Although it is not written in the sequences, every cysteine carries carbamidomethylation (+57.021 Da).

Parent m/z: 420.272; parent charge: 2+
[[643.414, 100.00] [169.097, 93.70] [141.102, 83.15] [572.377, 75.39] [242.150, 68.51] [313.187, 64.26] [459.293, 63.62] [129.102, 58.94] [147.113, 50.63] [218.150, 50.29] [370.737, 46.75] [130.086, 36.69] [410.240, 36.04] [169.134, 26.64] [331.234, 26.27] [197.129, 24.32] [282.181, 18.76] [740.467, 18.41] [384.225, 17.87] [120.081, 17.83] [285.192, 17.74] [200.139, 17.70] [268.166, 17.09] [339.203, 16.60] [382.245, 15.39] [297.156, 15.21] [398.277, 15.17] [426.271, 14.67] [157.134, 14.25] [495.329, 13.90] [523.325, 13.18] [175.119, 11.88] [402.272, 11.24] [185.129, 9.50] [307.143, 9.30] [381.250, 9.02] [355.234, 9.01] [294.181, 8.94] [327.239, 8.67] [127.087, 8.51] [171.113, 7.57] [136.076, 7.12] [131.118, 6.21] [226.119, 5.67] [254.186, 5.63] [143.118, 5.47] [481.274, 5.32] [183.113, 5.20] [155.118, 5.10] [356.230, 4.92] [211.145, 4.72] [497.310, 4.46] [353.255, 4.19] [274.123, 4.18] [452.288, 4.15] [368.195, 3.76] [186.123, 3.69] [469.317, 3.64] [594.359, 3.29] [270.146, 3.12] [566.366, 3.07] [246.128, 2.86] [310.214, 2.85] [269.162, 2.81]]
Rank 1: VPAIGALAK
Confidence: 99%
PTMs: none
Chemical formula: C39H70N10O10
Calculated monoisotopic mass: 838.5276 Da
Bond coverage: 8 of 8
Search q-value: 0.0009
Protein's organism: Treponema denticola
Measured neutral mass: 838.529 Da
Fragment assignments: 129.10 y1-H2O+; 130.09 y1-NH3+; 141.10 int(PA-CO); 143.12 int(IG-CO); 147.11 y1+; 157.13 int(AI-CO); 169.10 int(PA); 169.13 a2+; 171.11 int(IG); 185.13 int(AI); 197.13 b2+; 200.14 y2-H2O+; 218.15 y2+; 242.15 int(AIG); 268.17 b3+; 282.18 int(PAI); 313.19 int(AIGA); 331.23 y3+; 339.20 int(PAIG); 353.26 a4+; 355.23 int(IGAL); 370.74 y8++; 381.25 b4+; 402.27 y4+; 410.24 int(PAIGA); 459.29 y5+; 523.33 int(PAIGAL); 572.38 y6+; 643.41 y7+; 740.47 y8+

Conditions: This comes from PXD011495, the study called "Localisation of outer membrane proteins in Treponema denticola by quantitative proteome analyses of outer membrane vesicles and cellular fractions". In terms of species, the sample is from Treponema denticola ATCC 35405. Experimental condition: strain: ATCC 35405. The protease here was trypsin. Spectra were acquired by HCD fragmentation; the instrument was Q Exactive.